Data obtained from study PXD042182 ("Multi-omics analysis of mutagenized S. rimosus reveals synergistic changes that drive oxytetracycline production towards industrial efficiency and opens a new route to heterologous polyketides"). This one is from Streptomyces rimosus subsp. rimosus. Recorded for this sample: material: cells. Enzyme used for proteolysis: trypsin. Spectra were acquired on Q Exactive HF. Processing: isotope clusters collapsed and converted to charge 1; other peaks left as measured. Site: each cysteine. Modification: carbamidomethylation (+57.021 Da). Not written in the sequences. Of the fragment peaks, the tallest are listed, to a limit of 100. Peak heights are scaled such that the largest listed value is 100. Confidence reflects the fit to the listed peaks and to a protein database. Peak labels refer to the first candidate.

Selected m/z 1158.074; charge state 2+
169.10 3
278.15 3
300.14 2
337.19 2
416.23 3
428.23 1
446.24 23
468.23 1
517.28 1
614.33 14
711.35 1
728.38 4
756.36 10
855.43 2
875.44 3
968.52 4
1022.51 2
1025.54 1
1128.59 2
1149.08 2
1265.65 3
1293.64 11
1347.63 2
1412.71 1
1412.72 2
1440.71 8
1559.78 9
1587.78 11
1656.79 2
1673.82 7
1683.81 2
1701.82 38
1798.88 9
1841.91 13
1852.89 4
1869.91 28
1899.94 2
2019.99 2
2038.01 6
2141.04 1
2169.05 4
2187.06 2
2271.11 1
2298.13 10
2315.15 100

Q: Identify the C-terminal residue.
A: Lysine [K].

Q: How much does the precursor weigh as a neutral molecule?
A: First m/z − 1.00728, then × 2: 2314.133 Da.

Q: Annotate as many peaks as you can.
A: 169.10 internal PA, 278.15 y2, 300.14 internal PAM, 337.19 internal PAPA, 416.23 b4, 428.23 y4-H2O, 446.24 y4, 468.23 internal PAPAM, 517.28 y5, 614.33 y6, 711.35 y7-NH3, 728.38 y7, 756.36 b7, 855.43 b8, 875.44 y8, 968.52 b9, 1022.51 y9, 1025.54 b10, 1149.08 prec-H2O^2, 1265.65 a12, 1293.64 b12, 1347.63 y12, 1412.71 a13, 1440.71 b13, 1559.78 y14, 1587.78 b14, 1656.79 y15-H2O, 1673.82 a15, 1683.81 b15-H2O, 1701.82 b15, 1798.88 b16, 1841.91 a17, 1852.89 b17-NH3, 1869.91 b17, 1899.94 y17, 2019.99 b19-H2O, 2038.01 b19, 2141.04 a20, 2169.05 b20, 2315.15 prec

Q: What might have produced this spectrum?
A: {"ATSRPQDVIGMHFFNPAPAMK": 0.99}

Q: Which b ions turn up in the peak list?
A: b4, b7, b8, b9, b10, b12, b13, b14, b15, b16, b17, b19 and b20.

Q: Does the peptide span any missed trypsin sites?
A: No.

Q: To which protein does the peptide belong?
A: 3-hydroxybutyryl-CoA dehydrogenase (mmgB1, A0ABY3YV66), residues 464 to 484.

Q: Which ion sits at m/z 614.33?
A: m/z 614.33: y6, the last 6 residues (PAPAMK), charge 1+.